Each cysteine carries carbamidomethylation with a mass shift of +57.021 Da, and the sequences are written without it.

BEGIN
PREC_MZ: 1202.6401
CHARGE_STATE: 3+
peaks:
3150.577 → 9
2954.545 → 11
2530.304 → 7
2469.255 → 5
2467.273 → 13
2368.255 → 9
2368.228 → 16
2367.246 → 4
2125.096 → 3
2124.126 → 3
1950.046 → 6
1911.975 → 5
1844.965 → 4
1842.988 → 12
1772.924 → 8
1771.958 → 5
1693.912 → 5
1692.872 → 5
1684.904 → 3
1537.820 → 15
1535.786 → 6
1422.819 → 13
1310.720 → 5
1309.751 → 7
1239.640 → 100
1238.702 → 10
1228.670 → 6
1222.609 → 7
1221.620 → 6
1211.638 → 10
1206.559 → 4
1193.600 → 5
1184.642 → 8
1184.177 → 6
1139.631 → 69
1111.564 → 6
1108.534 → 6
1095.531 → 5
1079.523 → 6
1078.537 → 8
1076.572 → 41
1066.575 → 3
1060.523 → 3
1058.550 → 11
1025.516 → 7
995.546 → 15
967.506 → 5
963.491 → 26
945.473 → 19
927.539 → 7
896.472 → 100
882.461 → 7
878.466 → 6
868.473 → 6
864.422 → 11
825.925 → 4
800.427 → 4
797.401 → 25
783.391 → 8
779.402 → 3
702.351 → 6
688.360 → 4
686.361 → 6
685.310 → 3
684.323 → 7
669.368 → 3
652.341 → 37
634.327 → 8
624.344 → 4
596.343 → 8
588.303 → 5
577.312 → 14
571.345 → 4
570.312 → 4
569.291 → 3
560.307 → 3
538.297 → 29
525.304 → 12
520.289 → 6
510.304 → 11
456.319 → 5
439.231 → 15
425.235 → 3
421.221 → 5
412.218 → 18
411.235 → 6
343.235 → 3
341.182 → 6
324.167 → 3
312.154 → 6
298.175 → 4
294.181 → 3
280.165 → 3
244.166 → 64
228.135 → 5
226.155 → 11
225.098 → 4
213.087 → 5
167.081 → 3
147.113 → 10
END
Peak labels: 1239.640 b11, 1139.631 y10, 244.166 y2, 1076.572 b10, 652.341 b6, 538.297 b5, 963.491 b9, 945.473 b9-H2O, 412.218 internal-PSLN, 2368.228 b22, 439.231 b4, 1537.820 y14, 2467.273 b23, 1422.819 y13, 525.304 internal-PSLNI, 1842.988 y17, 1058.550 b10-H2O, 2954.545 y27, 226.155 y2-H2O, 864.422 b8, 510.304 a5, 147.113 y1, 1238.702 y11, 1211.638 a11, 3150.577 b29, 2368.255 y22 13C, 634.327 b6-H2O, 596.343 internal-PSLNIA, 1309.751 y12, 684.323 internal-PDKIDD, 882.461 b16++, 2530.304 y23, 927.539 y8, 1222.609 b11-NH3, 312.154 internal-PDV, 1221.620 b11-H2O, 341.182 internal-PDK, 520.289 b5-H2O, 411.235 a4, 686.361 y6, 213.087 internal-PD, 421.221 b4-H2O, 1771.958 y16, 456.319 y4, 228.135 internal-LN, 588.303 internal-PDVLY, 570.312 y10++, 298.175 internal-PSL, 2367.246 y22, 225.098 internal-SH, 571.345 y5, 825.925 b15++, 624.344 a6, 324.167 internal-SHV, 1684.904 y15, 280.165 internal-PSL-H2O, 343.235 y3, 569.291 internal-PDKID
Match: TLSHVNPDVLYPSLNIASFDLAVPDKIDDLVPK (prob. 99%)
Calculated monoisotopic mass: 3604.9029 Da | Precursor mass error: -1.2 ppm | Intensity explained: 69% | Backbone bonds with an ion: 23 of 32 | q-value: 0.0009 | Stretches of unproven order: T1-H4, P7-D8, P12-N15, P24-D25, K26-I27

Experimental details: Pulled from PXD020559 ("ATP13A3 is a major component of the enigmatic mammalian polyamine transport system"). Biological source: Cricetulus griseus. Experimental condition: strain: CHO cells; material: cells; extract: membrane fraction. Peptides were produced with trypsin as the protease. MS instrument: Q Exactive HF. Fragment m/z values are singly charged equivalents where a charge could be assigned, and as recorded otherwise.